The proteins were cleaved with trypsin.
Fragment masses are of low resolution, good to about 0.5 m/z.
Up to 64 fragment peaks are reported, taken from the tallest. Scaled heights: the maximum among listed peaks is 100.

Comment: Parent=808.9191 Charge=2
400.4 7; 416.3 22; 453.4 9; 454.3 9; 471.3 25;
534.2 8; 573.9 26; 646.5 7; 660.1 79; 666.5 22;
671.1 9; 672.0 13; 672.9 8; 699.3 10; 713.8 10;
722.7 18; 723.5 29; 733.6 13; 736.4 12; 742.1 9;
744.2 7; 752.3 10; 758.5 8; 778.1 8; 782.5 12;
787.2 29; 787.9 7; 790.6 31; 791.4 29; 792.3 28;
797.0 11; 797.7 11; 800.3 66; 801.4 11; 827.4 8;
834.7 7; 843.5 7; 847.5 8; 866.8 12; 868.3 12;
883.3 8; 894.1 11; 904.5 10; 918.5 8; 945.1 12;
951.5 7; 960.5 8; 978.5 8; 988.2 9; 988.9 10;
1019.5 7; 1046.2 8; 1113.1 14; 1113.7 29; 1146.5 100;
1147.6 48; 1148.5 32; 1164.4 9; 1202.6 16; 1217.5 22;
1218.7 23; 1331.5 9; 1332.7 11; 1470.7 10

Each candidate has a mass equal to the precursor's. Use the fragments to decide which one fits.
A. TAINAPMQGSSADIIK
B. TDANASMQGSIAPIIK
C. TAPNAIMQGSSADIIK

A.

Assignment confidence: 99%
Fragment matches:
- 1146.5: y11
- 800.3: p-H2O 2+
- 1147.6: y11 isotope
- 790.6: y8
- 573.9: y11 2+
- 471.3: b5
- 666.5: y13 2+
- 1217.5: y12
- 733.6: y7
- 699.3: b7
- 1470.7: b15
- 453.4: b5-H2O
- 1331.5: y13
- 758.5: y15 2+
- 827.4: b8
- 918.5: y9
- 400.4: b4
- 646.5: y6